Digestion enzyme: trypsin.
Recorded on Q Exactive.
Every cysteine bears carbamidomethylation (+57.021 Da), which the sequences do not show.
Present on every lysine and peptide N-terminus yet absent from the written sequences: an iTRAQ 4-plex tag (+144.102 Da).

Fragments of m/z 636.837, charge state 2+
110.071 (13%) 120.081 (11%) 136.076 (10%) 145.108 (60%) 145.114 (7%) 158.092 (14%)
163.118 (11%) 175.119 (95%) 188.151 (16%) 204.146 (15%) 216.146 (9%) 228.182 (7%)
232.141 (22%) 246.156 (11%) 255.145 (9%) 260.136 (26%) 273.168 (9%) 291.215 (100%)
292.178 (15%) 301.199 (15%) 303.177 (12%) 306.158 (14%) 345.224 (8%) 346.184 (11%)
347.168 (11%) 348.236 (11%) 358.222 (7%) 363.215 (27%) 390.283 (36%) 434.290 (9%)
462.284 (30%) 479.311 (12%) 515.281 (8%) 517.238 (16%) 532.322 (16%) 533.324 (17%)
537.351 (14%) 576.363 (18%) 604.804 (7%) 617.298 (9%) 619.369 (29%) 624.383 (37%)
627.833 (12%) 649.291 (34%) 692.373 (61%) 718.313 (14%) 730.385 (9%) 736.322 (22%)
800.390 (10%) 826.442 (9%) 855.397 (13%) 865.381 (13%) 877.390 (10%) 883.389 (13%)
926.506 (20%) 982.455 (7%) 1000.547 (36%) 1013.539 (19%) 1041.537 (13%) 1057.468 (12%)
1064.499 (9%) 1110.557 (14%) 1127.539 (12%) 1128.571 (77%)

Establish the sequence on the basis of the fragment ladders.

The precursor ion at m/z 636.837 carries charge 2+, so its neutral mass is 1271.659 Da.

y ions in order from the C-terminus, measured from water plus a proton (19.018):
y1 291.215: +272.197 = K(+144.10)
y2 390.283: +99.068 = V
y3 537.351: +147.068 = F
y4 624.383: +87.032 = S
y6 826.442: +202.059 = a gap that could be A + M, or D + S
y(n) 1041.537: +215.095 = a gap that could be N + T, or Q + S
Step from the last y ion to MH+: 231.13 = S with the terminal +144.10

b ladder, starting at 1.007 for a proton, read from the N-terminus:
b1 232.141: +231.134 = S with the terminal +144.10
b(n) 346.184: +114.043 = a mass that would fit N, or G + G
b(n) 649.291: +303.107 = a gap, left open
b(n) 736.322: +87.031 = S
b(n) 883.389: +147.067 = F
b(n) 982.455: +99.066 = V
What remains between the final b ion and the whole peptide (MH+, less water)? 272.20 = K(+144.10)

The complement of y 826.442 lies 101.05 from b 346.184: T

Combined: S[gap 114.043]T[gap 202.059]SFVK. These steps give only the mass of each gap.

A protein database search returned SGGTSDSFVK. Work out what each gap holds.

GG weighs 114.043, for the gap of 114.043.
SD weighs 202.059, for the gap of 202.059.
The peptide's calculated mass is 1271.660 Da.

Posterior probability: 99%
Fragment annotation: 291.215 y_1 | 390.283 y_2 | 537.351 y_3 | 624.383 y_4 | 826.442 y_6 | 1041.537 y_9 | 232.141 b_1 | 346.184 b_3 | 649.291 b_6 | 736.322 b_7 | 883.389 b_8 | 982.455 b_9 | 718.313 b_7-H2O | 865.381 b_8-H2O | 204.146 a_1 | 855.397 a_8 | 627.833 p-H2O²⁺ | 120.081 imm F | 145.108 cleaved tag